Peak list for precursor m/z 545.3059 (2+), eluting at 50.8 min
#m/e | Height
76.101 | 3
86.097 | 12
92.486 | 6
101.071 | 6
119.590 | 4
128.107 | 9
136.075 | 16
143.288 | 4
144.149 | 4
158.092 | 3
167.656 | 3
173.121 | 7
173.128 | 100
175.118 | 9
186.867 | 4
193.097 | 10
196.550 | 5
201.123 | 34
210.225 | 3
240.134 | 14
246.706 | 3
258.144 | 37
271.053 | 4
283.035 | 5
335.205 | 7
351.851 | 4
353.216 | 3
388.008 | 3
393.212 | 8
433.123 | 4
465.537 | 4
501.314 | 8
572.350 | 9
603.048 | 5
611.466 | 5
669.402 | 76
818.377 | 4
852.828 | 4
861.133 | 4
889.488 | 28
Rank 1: TVGYPAAIAAR
Confidence: 99%
Modifications: none | Formula: C49H80N14O14 | Mass error: -0.5 ppm | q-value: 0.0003 | Taxon: Sparus aurata | Precursor neutral mass: 1088.597 Da
Annotation:
  175.118 y1
  501.314 y5
  572.350 y6
  669.402 y7
  335.205 y7++
  889.488 y9
  201.123 b2
  258.144 b3
  158.092 y1-NH3
  240.134 b3-H2O
  173.128 a2
  353.216 internal PAAI
  86.097 L/I immonium
  136.075 Y immonium

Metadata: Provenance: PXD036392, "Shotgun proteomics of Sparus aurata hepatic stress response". The sample under study is from Sparus aurata. Experimental condition: material: liver; trial: hypoxia; time: 48 h. The peptides result from digestion with trypsin. Mass spectrometer used: Q Exactive.